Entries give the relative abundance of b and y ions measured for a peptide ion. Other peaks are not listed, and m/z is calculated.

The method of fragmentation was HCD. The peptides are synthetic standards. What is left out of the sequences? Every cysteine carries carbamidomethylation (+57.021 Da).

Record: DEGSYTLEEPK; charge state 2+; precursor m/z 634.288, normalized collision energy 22
147.1128/20 "y1",
244.1656/380 "y2",
245.0768/999 "b2",
302.0983/260 "b3",
373.2082/160 "y3",
389.1303/290 "b4",
440.2266/30 "y7^2+",
502.2508/160 "y4",
512.2533/60 "y9^2+",
552.1936/40 "b5",
576.7746/30 "y10^2+",
615.3348/180 "y5",
653.2413/40 "b6",
716.3825/340 "y6",
766.3254/20 "b7",
879.4458/310 "y7",
895.3680/30 "b8",
966.4778/110 "y8",
1023.4993/609 "y9"

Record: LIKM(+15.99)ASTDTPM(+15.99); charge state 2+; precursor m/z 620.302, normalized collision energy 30
166.0532/80 "y1",
227.1754/40 "b2",
263.1060/999 "y2",
355.2704/10 "b3",
364.1537/70 "y3",
479.1806/20 "y4",
502.3058/10 "b4",
573.3429/40 "b5",
660.3749/20 "b6",
761.4226/10 "b7",
876.4495/40 "b8",
977.4972/110 "b9",
1013.4278/40 "y9"

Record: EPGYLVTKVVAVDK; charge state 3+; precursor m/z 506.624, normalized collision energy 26
147.1128/70 "y1",
216.6263/10 "y4^2+",
262.1397/120 "y2",
266.1605/50 "y5^2+",
361.2082/80 "y3",
379.7422/90 "y7^2+",
430.2660/320 "y8^2+",
432.2453/330 "y4",
479.8002/529 "y9^2+",
531.3137/350 "y5",
536.3422/999 "y10^2+",
617.8739/60 "y11^2+",
630.3821/140 "y6",
646.3846/899 "y12^2+",
694.9110/20 "y13^2+",
758.4771/40 "y7",
859.5247/70 "y8",
958.5931/20 "y9"

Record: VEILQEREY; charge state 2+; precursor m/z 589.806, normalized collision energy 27
182.0812/70 "y1",
229.1183/999 "b2",
311.1237/20 "y2",
342.2024/440 "b3",
362.6667/20 "y5^2+",
419.2087/20 "y6^2+",
455.2864/100 "b4",
467.2249/110 "y3",
475.7507/170 "y7^2+",
499.2693/50 "b8^2+",
540.2720/20 "y8^2+",
583.3450/30 "b5",
596.2675/300 "y4",
712.3876/20 "b6",
724.3260/729 "y5",
837.4101/819 "y6",
868.4887/60 "b7",
950.4942/909 "y7",
997.5313/60 "b8",
1079.5367/160 "y8"

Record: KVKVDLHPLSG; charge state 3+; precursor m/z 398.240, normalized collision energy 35
163.0713/999 "y2",
228.1707/150 "b2",
276.1554/30 "y3",
285.6841/10 "b5^2+",
356.2656/20 "b3",
373.2082/120 "y4",
410.7556/969 "b7^2+",
455.3340/10 "b4",
459.2820/250 "b8^2+",
483.2744/10 "y9^2+",
515.8240/60 "b9^2+",
559.3400/10 "b10^2+",
570.3610/50 "b5",
683.4450/60 "b6",
738.3781/10 "y7",
820.5040/220 "b7",
837.4465/20 "y8"

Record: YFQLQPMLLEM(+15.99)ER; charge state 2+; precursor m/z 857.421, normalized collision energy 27
175.1190/20 "y1",
311.1390/80 "b2",
439.1976/320 "b3",
517.7541/30 "y8^2+",
552.2817/110 "b4",
580.2396/40 "y4",
680.3402/90 "b5",
693.3236/100 "y5",
806.4077/20 "y6",
937.4482/30 "y7",
1034.5009/999 "y8",
1162.5594/240 "y9",
1275.6436/140 "y10",
1403.7021/30 "y11"

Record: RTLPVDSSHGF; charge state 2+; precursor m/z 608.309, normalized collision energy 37
166.0863/70 "y1",
223.1077/70 "y2",
258.1561/40 "b2",
284.1843/20 "b5^2+",
341.6978/30 "b6^2+",
360.1666/380 "y3",
371.2401/260 "b3",
385.2138/10 "b7^2+",
423.1931/10 "y8^2+",
447.1987/50 "y4",
468.2929/20 "b4",
497.2592/120 "b9^2+",
525.7700/140 "b10^2+",
534.2307/80 "y5",
567.3613/160 "b5",
649.2576/40 "y6",
682.3882/859 "b6",
748.3260/10 "y7",
769.4203/250 "b7",
845.3788/60 "y8",
856.4523/999 "b8",
993.5112/30 "b9"

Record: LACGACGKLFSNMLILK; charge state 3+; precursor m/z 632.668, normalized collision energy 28
147.1128/81 "y1",
185.1284/230 "b2",
260.1969/162 "y2",
345.1591/108 "b3",
373.2809/67 "y3",
486.3650/13 "y4",
617.4055/13 "y5",
705.8199/40 "b13^2+",
712.3936/149 "y12^2+",
731.4484/27 "y6",
747.9122/67 "y13^2+",
776.4229/513 "y14^2+",
818.4804/122 "y7",
856.4382/999 "y15^2+",
891.9568/554 "y16^2+",
965.5488/122 "y8",
1078.6329/81 "y9",
1263.7494/13 "y11"

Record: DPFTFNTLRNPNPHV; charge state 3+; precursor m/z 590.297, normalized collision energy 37
118.0863/50 "y1",
213.0870/639 "b2",
255.1452/559 "y2",
352.1979/999 "y3",
360.1554/210 "b3",
461.2031/70 "b4",
466.2408/60 "y4",
473.7645/30 "y8^2+",
524.2883/70 "y9^2+",
546.7773/50 "b9^2+",
563.2936/110 "y5",
581.3098/160 "y10^2+",
603.7988/60 "b10^2+",
652.3251/60 "b11^2+",
654.8440/230 "y11^2+",
677.3365/70 "y6",
705.3679/400 "y12^2+",
778.9020/160 "y13^2+",
833.4377/100 "y7",
946.5217/60 "y8",
1047.5695/70 "y9",
1161.6123/120 "y10",
1206.5902/180 "b10",
1308.6808/40 "y11"

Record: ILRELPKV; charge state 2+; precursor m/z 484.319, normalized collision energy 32
118.0863/50 "y1",
246.1812/50 "y2",
313.2052/50 "b5^2+",
343.2340/100 "y3",
361.7316/90 "b6^2+",
371.2345/30 "y6^2+",
383.2765/40 "b3",
425.7791/60 "b7^2+",
512.3191/260 "b4",
625.4032/999 "b5",
722.4559/30 "b6",
741.4617/40 "y6",
850.5509/80 "b7",
854.5458/40 "y7"

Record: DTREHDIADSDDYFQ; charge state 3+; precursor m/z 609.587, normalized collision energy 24
147.0764/579 "y1",
294.1448/190 "y2",
373.1830/20 "b3",
377.6594/20 "b6^2+",
434.2014/20 "b7^2+",
469.7200/20 "b8^2+",
527.2334/40 "b9^2+",
570.7495/20 "b10^2+",
628.2629/80 "b11^2+",
639.2845/20 "b5",
685.7764/999 "b12^2+",
754.3115/60 "b6",
767.3080/919 "b13^2+",
840.8423/300 "b14^2+",
867.3955/30 "b7",
938.4326/20 "b8",
1053.4596/20 "b9",
1370.5455/50 "b12",
1533.6088/30 "b13"

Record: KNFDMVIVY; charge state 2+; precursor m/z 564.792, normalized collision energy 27
182.0812/809 "y1",
281.1496/450 "y2",
368.1783/40 "b6^2+",
394.2336/20 "y3",
424.7204/40 "b7^2+",
474.2546/40 "b8^2+",
505.2405/40 "b4",
636.2810/100 "b5",
735.3494/599 "b6",
739.3695/270 "y6",
848.4335/999 "b7",
947.5019/400 "b8"